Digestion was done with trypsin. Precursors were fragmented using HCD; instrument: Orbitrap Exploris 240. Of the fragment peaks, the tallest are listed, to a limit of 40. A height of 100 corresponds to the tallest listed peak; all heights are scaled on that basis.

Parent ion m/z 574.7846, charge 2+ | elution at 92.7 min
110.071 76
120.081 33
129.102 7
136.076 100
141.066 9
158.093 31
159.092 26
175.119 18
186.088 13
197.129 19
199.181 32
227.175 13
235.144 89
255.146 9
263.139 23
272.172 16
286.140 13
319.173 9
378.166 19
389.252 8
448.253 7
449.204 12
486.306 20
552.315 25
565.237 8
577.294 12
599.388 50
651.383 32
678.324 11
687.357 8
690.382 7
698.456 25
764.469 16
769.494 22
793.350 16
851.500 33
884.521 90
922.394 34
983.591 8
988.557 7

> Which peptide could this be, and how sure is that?
LLEDIMDGSR (prob. 99%)

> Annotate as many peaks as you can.
* 922.394 = y8
* 199.181 = a2
* 158.093 = y1-NH3
* 175.119 = y1
* 793.350 = y7
* 227.175 = b2
* 678.324 = y6
* 319.173 = y3
* 565.237 = y5